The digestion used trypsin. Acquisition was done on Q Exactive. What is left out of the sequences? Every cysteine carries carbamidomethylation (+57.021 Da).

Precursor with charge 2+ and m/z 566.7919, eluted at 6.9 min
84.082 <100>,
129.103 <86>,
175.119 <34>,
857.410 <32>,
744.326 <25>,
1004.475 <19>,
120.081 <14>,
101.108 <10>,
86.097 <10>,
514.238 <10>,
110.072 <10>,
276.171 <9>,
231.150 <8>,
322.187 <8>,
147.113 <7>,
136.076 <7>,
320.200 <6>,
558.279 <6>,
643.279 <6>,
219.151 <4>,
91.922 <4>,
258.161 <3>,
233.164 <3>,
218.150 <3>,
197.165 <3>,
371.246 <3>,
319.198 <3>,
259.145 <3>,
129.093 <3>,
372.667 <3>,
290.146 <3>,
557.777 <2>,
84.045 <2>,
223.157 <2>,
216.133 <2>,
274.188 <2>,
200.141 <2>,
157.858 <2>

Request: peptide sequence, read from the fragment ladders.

The precursor, m/z 566.7919 with charge state 2+, has neutral mass 1131.569 Da.

The y-ion series, read from the C-terminus, with a start of 19.018 (water plus a proton):
y1 175.119: +156.101 = R
y2 290.146: +115.027 = D
y4 514.238: +224.092 = a gap that fits H + S (order open)
y5 643.279: +129.041 = E
y6 744.326: +101.047 = T
y7 857.410: +113.084 = L/I
y8 1004.475: +147.065 = F
Subtract the last y ion from the whole peptide (MH+): 128.10 = K

From these steps alone: KFLTE[224.092 Da]DR. L = Leu or Ile.

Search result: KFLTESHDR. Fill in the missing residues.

The gap of 224.092 is SH, calculated 224.091.
Whole peptide: calculated 1131.567 Da, measured 1131.569.

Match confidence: 99%
Peak assignments:
  175.119 y1
  290.146 y2
  514.238 y4
  643.279 y5
  744.326 y6
  372.667 y6²⁺
  857.410 y7
  1004.475 y8
  276.171 b2
  258.161 b2-H2O
  259.145 b2-NH3
  371.246 b3-H2O
  101.108 a1
  558.279 parent-NH3²⁺
  84.045 imm(E-H2O)
  84.082 imm(K-NH3)
  86.097 imm(L/I)
  110.072 imm(H)
  120.081 imm(F)